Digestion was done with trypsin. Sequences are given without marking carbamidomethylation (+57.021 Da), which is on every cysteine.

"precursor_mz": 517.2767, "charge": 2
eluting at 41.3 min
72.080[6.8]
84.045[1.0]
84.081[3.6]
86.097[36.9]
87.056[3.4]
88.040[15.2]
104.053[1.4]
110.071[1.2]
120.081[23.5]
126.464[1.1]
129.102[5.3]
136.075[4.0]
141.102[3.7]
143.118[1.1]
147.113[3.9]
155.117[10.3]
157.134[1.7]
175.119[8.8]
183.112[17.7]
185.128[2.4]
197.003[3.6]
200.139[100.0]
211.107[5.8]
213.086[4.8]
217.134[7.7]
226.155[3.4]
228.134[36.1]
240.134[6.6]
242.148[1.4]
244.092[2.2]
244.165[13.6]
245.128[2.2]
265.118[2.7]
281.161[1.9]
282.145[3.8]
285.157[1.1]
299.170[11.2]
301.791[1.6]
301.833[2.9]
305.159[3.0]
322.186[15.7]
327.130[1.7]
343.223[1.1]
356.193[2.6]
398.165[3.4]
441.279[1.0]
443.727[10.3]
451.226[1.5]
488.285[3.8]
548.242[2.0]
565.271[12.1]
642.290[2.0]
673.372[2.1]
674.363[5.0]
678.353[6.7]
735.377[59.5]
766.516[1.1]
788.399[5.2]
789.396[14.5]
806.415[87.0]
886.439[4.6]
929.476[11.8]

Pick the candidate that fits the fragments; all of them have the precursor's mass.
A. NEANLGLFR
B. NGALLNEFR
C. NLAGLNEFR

(C)

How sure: 99%
Fragment assignments: 84.045: immonium E-H2O; 86.097: immonium L/I; 87.056: a1; 120.081: immonium F; 157.134: int(LA-CO); 175.119: y1; 185.128: int(LA); 200.139: a2; 211.107: b2-NH3; 228.134: b2; 242.148: int(LAG); 244.092: int(NE); 281.161: b3-H2O; 282.145: b3-NH3; 285.157: int(GLN); 299.170: b3; 305.159: y2-NH3; 322.186: y2; 356.193: b4; 451.226: y3; 548.242: y4-NH3; 565.271: y4; 678.353: y5; 735.377: y6; 788.399: y7-H2O; 789.396: y7-NH3; 806.415: y7